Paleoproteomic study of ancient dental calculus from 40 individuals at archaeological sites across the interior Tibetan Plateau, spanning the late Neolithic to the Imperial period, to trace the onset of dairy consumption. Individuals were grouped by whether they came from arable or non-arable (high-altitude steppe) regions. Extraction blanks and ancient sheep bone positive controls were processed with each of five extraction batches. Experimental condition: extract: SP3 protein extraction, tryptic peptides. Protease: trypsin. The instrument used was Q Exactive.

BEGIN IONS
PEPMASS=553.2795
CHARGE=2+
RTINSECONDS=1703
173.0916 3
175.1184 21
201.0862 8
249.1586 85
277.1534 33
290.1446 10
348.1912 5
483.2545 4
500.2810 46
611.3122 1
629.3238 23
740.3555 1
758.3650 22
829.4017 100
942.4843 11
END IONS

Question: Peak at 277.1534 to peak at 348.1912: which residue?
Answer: Spacing 71.0378 -> alanine (A), residue mass 71.0371.

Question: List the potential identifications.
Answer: YLAEEPIN[+0.9840]R, 99%

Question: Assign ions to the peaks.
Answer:
175.1184  y(1)
290.1446  y(2)
500.2810  y(4)
629.3238  y(5)
758.3650  y(6)
829.4017  y(7)
942.4843  y(8)
277.1534  b(2)
348.1912  b(3)
483.2545  y(4)-NH3
611.3122  y(5)-H2O
740.3555  y(6)-H2O
249.1586  a(2)
173.0916  int AE-CO
201.0862  int AE

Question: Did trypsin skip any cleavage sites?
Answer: No site was missed.